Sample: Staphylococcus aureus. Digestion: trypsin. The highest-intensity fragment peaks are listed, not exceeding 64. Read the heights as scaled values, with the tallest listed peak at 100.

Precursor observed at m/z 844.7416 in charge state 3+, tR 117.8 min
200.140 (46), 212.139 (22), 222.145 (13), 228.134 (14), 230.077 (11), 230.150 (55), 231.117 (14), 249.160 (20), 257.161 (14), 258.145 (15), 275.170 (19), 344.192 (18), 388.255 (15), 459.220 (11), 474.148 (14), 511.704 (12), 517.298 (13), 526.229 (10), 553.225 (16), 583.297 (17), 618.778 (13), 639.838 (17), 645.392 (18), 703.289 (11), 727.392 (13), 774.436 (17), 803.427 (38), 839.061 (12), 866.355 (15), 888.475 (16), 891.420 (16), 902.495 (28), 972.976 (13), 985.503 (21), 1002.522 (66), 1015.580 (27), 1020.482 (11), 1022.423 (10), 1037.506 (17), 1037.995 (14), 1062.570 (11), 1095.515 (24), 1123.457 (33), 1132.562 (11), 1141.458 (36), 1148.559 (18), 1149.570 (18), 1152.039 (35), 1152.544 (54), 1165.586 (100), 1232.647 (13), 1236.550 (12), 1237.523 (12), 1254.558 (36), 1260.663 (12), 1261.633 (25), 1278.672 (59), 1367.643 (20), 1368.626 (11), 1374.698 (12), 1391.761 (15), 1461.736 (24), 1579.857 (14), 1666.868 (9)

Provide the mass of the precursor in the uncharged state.
It comes to 2531.203 Da, via (m/z − 1.00728) × 3.

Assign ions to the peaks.
275.170 → y2 +QK
388.255 → y3 +L
517.298 → y4 +E
645.392 → y5 +K
774.436 → y6 +E
888.475 → y7 +N
1002.522 → y8 +N
1165.586 → y9 +Y
583.297 → y9^2
1278.672 → y10 +L
639.838 → y10^2
1391.761 → y11 +I
1666.868 → y14 +SST
972.976 → y16^2 +DY
1037.506 → y17^2 +E
1152.039 → y19^2 +ND
230.150 → b2 +TK
344.192 → b3 +N
459.220 → b4 +D
703.289 → b6 +ED
866.355 → b7 +Y
1141.458 → b10 +SST
1254.558 → b11 +I
1367.643 → b12 +L
257.161 → y2-H2O
258.145 → y2-NH3
985.503 → y8-NH3
1148.559 → y9-NH3
1260.663 → y10-H2O
1261.633 → y10-NH3
212.139 → b2-H2O
511.704 → b9-H2O^2
1123.457 → b10-H2O
1236.550 → b11-H2O
1237.523 → b11-NH3
618.778 → b11-H2O^2
839.061 → precursor-NH3^3
230.077 → int ND
474.148 → int NDED
1149.570 → y9-NH3+i
1152.544 → y19^2+i

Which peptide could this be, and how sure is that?
TKNDEDYSSTILYNNEKELQK
Reliability: 0.99